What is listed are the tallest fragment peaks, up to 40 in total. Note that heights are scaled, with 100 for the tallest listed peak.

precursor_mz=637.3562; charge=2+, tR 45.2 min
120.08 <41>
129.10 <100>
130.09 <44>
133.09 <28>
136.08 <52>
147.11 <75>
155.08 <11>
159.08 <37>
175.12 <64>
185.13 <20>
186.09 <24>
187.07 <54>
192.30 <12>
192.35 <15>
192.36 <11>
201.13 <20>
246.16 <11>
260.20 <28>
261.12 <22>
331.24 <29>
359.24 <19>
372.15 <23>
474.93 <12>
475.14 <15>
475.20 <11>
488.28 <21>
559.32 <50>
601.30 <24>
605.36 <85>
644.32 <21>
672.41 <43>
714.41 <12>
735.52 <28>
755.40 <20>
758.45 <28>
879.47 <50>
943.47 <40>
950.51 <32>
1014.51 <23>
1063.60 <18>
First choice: [Formyl]-VRM[Oxidation]NVLADALK
Probability correct: 30%
Peak assignments: 129.10 [y1-H2O]; 130.09 [y1-NH3]; 147.11 [y1]; 260.20 [y2]; 331.24 [y3]; 605.36 [p-CH4SO^2]; 644.32 [b5]; 879.47 [b8-CH4SO]; 943.47 [b8]; 950.51 [b9-CH4SO]; 1014.51 [b9]; 1063.60 [b10-CH4SO]

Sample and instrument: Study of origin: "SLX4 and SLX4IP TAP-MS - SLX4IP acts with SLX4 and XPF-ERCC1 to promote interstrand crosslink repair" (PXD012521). The sample was prepared from Homo sapiens. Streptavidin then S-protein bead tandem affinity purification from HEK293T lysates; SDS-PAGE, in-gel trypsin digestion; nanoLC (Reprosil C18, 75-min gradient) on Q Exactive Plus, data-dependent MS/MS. Conditions of this sample: strain: HEK293T; material: cells; genotype: stable expression of C-terminal SFB-tagged SLX4IP; treatment: mitomycin C; dose: 100 ng/ml; time: 24 h; extract: tandem affinity purification (streptavidin and S-protein beads). For digestion, trypsin was used. Fragmentation was carried out by HCD.